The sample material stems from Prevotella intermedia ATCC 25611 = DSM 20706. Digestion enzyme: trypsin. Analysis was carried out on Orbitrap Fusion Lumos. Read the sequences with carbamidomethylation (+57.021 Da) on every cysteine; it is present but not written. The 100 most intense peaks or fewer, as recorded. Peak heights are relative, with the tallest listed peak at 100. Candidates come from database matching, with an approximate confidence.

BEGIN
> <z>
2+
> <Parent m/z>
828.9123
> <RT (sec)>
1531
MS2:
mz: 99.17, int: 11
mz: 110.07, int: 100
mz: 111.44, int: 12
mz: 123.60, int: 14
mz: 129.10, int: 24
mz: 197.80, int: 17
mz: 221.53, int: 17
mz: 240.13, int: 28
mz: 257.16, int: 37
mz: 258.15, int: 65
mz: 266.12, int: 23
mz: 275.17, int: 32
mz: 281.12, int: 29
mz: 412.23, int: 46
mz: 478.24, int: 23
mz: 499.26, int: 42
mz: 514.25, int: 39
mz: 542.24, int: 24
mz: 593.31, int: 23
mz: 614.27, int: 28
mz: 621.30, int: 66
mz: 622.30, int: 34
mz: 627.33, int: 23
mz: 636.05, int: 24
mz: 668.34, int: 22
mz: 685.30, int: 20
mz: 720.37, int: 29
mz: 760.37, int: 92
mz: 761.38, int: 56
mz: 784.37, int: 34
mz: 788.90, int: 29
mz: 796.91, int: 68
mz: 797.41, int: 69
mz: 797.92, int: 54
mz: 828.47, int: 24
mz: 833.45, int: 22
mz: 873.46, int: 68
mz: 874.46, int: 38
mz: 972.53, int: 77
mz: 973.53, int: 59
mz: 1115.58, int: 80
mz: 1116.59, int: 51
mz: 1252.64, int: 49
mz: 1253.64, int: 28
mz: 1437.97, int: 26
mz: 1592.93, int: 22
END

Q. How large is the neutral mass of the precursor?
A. It is 1655.810 Da, since (m/z − 1.00728) × 2 gives that value.

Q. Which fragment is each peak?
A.
y2	275.17
y3	412.23
y4	499.26
y7	760.37
y8	873.46
y9	972.53
y10	1115.58
y11	1252.64
b3	258.15
b5	542.24
b6	685.30
b7	784.37
y2-H2O	257.16
b3-H2O	240.13
b5-CH4SO	478.24
b6-CH4SO	621.30
b7-CH4SO	720.37
b8-CH4SO	833.45
a2	129.10
a5	514.25
p-CH4SO++	796.91
int(HQ)	266.12
int(HE[Methyl])	281.12
immonium H	110.07
b6-CH4SO 13C	622.30
y7 13C	761.38
p-CH4SO++ 13C	797.41
p-CH4SO++ 13C2	797.92
y8 13C	874.46
y9 13C	973.53
y10 13C	1116.59
y11 13C	1253.64

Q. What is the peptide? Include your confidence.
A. GVTM[Oxidation]HE[Methyl]VIGGFSHQK
Conf.: 90%

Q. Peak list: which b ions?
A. b3, b5, b6 and b7.

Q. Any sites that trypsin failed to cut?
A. No, none.